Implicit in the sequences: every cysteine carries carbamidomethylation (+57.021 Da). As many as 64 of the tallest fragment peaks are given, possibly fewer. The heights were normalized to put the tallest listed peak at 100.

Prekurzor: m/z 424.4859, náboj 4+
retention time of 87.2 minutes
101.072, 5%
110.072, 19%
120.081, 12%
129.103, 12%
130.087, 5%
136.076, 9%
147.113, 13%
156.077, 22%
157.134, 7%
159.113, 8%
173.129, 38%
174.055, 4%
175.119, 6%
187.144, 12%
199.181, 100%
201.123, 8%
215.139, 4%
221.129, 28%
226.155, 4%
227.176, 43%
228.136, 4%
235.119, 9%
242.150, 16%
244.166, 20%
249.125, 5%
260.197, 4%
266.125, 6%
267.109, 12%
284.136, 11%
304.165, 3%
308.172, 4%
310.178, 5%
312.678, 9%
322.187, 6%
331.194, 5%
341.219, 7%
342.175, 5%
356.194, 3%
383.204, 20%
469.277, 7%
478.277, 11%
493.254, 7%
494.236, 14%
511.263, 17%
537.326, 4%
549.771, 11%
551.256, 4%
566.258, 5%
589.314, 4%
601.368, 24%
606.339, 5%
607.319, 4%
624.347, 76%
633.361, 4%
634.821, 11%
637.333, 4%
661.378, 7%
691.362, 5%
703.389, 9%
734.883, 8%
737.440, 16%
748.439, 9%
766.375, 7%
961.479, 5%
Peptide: ILSLGLHEEPQPHPK
Confidence in the match: firm
Modifications: none
Elemental formula: C77H123N21O22
Share of listed intensity explained: 37%
Backbone bonds with an ion: 10 of 14
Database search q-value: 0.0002
From protein: Rabenosyn, RAB effector (RBSN, A0A8V0ZMQ4)
Protein positions: 345-359
Species: Gallus gallus
Residues whose order the peaks leave open: G5-L6, P12-H13
Labelled peaks:
199.181  a2
227.176  b2
244.166  y2
110.072  H immonium
147.113  y1
129.103  y1-H2O
634.821  y11^2
549.771  y9^2
478.277  y4
703.389  y6
734.883  y13^2
606.339  y5
961.479  y8
130.087  y1-NH3
101.072  Q immonium
691.362  y12^2
308.172  internal GLH
226.155  y2-H2O
589.314  y5-NH3

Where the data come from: Recorded for this sample: organism: Gallus gallus; fraction: high-pH fraction 7. The digesting enzyme was trypsin. These are HCD spectra acquired on Q Exactive.